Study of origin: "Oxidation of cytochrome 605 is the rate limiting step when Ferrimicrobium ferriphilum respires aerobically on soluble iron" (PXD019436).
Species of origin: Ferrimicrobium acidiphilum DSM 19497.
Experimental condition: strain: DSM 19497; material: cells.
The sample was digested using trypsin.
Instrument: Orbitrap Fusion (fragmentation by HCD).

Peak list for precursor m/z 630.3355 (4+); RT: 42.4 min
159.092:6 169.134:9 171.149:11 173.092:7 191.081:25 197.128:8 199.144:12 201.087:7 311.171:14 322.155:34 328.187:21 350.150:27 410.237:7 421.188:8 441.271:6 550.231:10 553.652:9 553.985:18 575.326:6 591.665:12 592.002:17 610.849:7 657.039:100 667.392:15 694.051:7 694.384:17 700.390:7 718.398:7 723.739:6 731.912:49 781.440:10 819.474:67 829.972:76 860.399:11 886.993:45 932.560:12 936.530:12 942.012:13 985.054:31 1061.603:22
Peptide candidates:
* YWAEPVNPVELALHRPAELTGR (0.99)
Theoretical neutral mass: 2517.3128 Da
Matched intensity: 67%
Bonds covered: 10 of 21
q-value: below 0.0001
Protein: Uncharacterized protein (FEAC_06070, A0A0D8FWZ2)
Residues: 18-39
Stretches of unproven order: Y1-W2, A12-R22
Marked peaks:
657.04 → y18^3+
829.97 → y15^2+
731.91 → y13^2+
886.99 → y16^2+
322.16 → a2
985.05 → y18^2+
350.15 → b2
592.00 → y16^3+ isotope
667.39 → y12^2+
311.17 → int. PVN
936.53 → y17^2+
591.67 → y16^3+
860.40 → b7
781.44 → y14^2+
550.23 → b4
553.65 → y15^3+
169.13 → int. PV-CO
421.19 → b3
197.13 → int. PV
610.85 → y11^2+
173.09 → int. AE-CO
201.09 → int. AE
723.74 → y20^3+
159.09 → Imm-W
Probably mixed in: VVELPSTFVLR, charge 2, m/z 630.37; its peaks: b2 199.14, b3 328.19, b4 441.27, y7 819.47, y8 932.56, y9 1061.60